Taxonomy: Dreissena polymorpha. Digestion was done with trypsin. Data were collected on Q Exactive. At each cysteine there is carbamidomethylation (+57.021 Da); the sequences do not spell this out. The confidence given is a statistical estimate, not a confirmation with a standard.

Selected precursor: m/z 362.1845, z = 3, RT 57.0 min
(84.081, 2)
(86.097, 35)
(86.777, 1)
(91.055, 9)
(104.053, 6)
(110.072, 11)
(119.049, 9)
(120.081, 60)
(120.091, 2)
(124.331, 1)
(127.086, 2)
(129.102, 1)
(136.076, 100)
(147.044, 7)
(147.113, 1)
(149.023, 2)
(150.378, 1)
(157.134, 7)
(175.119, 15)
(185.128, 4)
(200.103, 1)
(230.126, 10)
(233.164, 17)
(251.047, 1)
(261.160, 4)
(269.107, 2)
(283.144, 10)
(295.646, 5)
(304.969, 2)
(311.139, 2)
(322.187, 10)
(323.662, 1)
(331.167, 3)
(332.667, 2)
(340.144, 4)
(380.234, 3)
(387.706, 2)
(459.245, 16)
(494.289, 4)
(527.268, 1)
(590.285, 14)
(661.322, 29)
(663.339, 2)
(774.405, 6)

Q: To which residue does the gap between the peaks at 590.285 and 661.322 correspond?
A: Measured gap 71.037 versus residue mass 71.037: a match to alanine (A).

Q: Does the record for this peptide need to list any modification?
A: None to report.

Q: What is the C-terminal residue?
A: Arginine [R].

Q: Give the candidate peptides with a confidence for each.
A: YFLAMHFR, probability 0.99

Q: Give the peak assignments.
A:
175.119 y1 +R
322.187 y2 +F
459.245 y3 +H
230.126 y3++
590.285 y4 +M
295.646 y4++
661.322 y5 +A
331.167 y5++
774.405 y6 +L
387.706 y6++
311.139 b2 +YF
283.144 a2
157.134 internal LA-CO
185.128 internal LA
233.164 internal FL-CO
261.160 internal FL
269.107 internal MH
340.144 internal AMH
86.097 L/I immonium
104.053 M immonium
110.072 H immonium
120.081 F immonium
136.076 Y immonium